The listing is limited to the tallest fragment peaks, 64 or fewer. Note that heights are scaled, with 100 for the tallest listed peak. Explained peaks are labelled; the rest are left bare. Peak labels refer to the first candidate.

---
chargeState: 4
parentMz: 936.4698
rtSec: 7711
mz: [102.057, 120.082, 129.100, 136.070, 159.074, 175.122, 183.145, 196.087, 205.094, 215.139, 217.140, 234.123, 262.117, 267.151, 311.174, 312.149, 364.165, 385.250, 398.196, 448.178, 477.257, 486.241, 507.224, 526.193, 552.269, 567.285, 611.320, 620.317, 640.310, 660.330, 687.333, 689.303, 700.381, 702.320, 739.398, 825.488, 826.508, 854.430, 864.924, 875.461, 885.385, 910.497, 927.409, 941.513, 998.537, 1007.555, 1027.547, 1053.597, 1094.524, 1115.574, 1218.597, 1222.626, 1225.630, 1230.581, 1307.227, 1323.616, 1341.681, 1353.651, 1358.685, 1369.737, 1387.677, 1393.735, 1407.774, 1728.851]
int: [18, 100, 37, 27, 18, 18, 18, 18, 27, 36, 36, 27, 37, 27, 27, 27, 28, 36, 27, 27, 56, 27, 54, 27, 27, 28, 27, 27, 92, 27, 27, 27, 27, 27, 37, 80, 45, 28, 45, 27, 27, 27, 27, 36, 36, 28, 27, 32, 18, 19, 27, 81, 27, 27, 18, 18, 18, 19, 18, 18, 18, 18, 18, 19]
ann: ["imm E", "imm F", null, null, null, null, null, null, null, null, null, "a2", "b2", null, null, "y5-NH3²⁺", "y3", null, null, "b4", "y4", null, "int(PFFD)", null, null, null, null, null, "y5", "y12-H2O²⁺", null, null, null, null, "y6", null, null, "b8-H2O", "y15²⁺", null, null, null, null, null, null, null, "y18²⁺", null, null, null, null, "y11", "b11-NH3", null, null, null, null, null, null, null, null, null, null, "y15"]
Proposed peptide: NFGEPLTLQELDTSSGVLLPFFDPDTGIVYLC[+57.0215]GK, tentative
Measured neutral mass: 3741.850 Da

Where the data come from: Organism: Cyprinus carpio. The enzyme used for digestion was trypsin. Mass spectrometer used: TripleTOF 5600.